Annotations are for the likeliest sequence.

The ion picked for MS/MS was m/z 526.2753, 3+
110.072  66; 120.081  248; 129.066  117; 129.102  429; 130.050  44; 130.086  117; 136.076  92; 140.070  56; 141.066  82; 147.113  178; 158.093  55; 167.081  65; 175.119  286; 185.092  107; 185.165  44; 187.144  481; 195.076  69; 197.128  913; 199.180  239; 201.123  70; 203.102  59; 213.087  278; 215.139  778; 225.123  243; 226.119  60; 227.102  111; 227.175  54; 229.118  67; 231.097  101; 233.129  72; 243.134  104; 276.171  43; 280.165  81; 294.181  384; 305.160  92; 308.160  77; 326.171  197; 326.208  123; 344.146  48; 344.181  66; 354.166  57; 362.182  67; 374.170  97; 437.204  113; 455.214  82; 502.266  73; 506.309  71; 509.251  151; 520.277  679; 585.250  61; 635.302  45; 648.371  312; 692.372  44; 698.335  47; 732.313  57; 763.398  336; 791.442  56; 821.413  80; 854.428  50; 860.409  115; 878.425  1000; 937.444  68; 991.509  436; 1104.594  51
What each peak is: 147.11 [y1] | 294.18 [y2] | 520.28 [y4] | 648.37 [y5] | 763.40 [y6] | 878.43 [y7] | 991.51 [y8] | 1104.59 [y9] | 243.13 [b2] | 129.10 [y1-H2O] | 130.09 [y1-NH3] | 276.17 [y2-H2O] | 502.27 [y4-H2O] | 860.41 [y7-H2O] | 225.12 [b2-H2O] | 354.17 [b3-H2O] | 455.21 [b4-H2O] | 215.14 [a2] | 344.18 [a3] | 199.18 [LI-CO internal] | 201.12 [IN(+0.98)-CO internal] | 203.10 [ET-CO internal] | 213.09 [ET-H2O internal] | 227.10 [PE internal] | 227.18 [LI internal] | 229.12 [IN(+0.98) internal] | 231.10 [ET internal] | 344.15 [IN(+0.98)D internal] | 374.17 [PEF internal] | 120.08 [immonium F]
Peptide call: ELETLIN(+0.98)DKPEFK, 0.99
Molecular formula: C71H113N15O25
Error: +0.5 ppm
Bond coverage: 9 of 12
Order taken from the database: E1-L2, E3-T4, P10-E11

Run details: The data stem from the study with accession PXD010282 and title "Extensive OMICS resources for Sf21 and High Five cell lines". Organisms in this study: Spodoptera frugiperda and Trichoplusia ni. Recorded for this sample: strain: Sf21; material: cells; extract: tryptic peptides, high pH reversed-phase prefractionated; method: MaxQuant Andromeda peak list, HCD FTMS. Digestion: trypsin. Multiply charged fragments may be listed at their singly charged m/z, since the data were charge-deconvoluted.